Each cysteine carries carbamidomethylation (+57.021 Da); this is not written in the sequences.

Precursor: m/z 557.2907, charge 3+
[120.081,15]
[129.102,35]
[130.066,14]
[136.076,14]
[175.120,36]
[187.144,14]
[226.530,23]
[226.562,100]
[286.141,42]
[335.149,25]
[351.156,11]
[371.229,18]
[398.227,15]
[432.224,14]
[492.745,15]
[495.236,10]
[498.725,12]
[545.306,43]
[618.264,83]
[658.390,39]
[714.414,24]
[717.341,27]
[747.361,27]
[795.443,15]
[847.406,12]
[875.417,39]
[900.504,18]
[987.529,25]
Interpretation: FRQWEQHLIQER
P(correct): 99%
Also possible: none
Mods: none
Precursor error: +1.1 ppm
Matched intensity: 32%
Explained peaks: imm. F = 120.081, y1 = 175.120, y6^2 = 398.227, y3 = 432.224, y4 = 545.306, y5 = 658.390, b5 = 747.361, y6 = 795.443, b6 = 875.417

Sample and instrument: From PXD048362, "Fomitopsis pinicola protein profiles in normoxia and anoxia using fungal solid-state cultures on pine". Species: Fomitopsis pinicola. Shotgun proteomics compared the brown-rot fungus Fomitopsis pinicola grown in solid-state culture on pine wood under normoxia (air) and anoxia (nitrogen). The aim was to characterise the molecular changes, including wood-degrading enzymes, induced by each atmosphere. Digestion: trypsin. The peptides were measured on Orbitrap Exploris 480.